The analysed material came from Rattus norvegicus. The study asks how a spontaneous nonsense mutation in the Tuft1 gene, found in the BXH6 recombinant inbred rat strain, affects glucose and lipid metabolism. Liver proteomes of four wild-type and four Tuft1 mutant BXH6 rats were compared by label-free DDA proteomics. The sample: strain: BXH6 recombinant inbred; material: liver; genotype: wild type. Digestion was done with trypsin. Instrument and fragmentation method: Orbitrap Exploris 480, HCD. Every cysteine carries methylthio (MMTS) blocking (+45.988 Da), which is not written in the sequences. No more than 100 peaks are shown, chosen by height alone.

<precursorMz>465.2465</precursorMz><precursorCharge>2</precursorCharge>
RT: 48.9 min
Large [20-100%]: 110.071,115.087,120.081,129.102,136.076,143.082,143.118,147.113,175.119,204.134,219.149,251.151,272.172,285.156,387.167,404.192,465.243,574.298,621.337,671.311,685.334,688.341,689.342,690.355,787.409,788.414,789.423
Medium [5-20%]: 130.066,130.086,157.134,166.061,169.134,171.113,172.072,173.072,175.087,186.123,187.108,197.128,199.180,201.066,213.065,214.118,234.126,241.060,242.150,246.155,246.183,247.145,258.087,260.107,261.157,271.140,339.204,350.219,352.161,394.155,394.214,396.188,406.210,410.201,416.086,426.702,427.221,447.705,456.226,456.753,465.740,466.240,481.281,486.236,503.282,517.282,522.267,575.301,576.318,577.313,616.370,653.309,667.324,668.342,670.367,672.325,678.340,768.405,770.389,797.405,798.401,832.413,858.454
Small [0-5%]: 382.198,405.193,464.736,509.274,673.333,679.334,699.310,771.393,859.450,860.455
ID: AAAGAAREGR 90%
Modifications: none | Elemental formula: C36H64N16O13 | Monoisotopic mass: 928.4839 Da | Precursor mass error: -5.8 ppm | Matched intensity: 25% | Bond coverage: 6 of 9 | Protein: Bcl2-like 11 (Bcl2l11, A0A8L2QJ59) | Taxon: Rattus norvegicus | Observed mass: 928.478 Da | Stretches of unproven order: R7-G9
Annotation: a2 at 115.087, b2 at 143.082, y1 at 175.119, a3 at 186.123, b3 at 214.118, b4 at 271.140, y8++ at 394.214, y4 at 517.282, y8-NH3 at 770.389, y8-NH3 isotope at 771.393, y8 at 787.409, y8 isotope at 788.414, y8 2nd isotope at 789.423, y9 at 858.454, y9 isotope at 859.450, y9 2nd isotope at 860.455